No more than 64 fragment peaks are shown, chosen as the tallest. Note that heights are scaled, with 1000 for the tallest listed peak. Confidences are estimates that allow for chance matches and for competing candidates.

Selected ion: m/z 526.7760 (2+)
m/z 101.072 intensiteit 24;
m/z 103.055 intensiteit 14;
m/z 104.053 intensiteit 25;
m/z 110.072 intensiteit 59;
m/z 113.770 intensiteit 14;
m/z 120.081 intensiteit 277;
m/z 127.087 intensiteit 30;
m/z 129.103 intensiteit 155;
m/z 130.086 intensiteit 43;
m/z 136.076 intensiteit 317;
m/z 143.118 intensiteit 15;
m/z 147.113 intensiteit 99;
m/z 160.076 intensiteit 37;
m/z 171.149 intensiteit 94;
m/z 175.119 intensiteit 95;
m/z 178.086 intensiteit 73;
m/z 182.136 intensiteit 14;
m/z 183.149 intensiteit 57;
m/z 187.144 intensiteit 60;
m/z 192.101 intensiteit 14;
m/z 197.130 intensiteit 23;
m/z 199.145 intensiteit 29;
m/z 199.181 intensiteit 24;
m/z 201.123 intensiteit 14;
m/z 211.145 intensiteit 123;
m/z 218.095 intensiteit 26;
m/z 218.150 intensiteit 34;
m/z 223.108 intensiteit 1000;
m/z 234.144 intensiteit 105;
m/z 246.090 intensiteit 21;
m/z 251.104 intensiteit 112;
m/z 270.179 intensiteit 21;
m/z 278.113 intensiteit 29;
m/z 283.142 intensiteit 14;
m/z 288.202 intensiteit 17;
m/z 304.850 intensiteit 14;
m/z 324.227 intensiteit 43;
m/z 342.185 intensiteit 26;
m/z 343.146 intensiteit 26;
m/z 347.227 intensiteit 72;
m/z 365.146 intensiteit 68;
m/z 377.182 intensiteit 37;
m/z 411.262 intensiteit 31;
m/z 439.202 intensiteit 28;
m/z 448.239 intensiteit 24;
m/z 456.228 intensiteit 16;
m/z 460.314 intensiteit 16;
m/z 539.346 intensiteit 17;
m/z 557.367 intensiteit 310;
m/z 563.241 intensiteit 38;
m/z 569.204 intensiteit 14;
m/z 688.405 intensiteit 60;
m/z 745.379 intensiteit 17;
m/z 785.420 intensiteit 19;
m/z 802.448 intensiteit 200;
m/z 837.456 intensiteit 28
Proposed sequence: SYNMPLLSK
Probability: 0.99
Elemental formula: C47H77N11O14S
Calculated monoisotopic mass: 1051.5372 Da
Mass error: +0.2 ppm
Matched intensity: 73%
Cleavages seen: 7 of 8
From protein: Glutamine--fructose-6-phosphate aminotransferase [isomerizing] (glmS, P0CI73)
Protein's organism: Bacillus subtilis
Measured neutral mass: 1051.537 Da
Termini: one end was not made by the enzyme
Order not shown by the fragments: S1-Y2
Annotation: 104.053 immonium M, 129.103 y1-H2O, 130.086 y1-NH3, 136.076 immonium Y, 147.113 y1, 183.149 PL-CO internal, 201.123 LS internal, 211.145 PL internal, 218.095 NM-CO internal, 223.108 a2, 234.144 y2, 246.090 NM internal, 251.104 b2, 270.179 y5-H2O^2, 278.113 YN internal, 324.227 PLL internal, 342.185 MPL internal, 343.146 NMP internal, 347.227 y3, 365.146 b3, 411.262 PLLS internal, 456.228 NMPL internal, 460.314 y4, 539.346 y5-H2O, 557.367 y5, 688.405 y6, 785.420 y7-NH3, 802.448 y7

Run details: This sample is of Bacillus subtilis subsp. subtilis str. 168 origin. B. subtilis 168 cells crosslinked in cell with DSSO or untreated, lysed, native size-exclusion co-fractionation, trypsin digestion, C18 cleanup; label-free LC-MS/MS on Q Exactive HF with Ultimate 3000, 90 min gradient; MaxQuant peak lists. Sample details: strain: 168. The digesting enzyme was trypsin.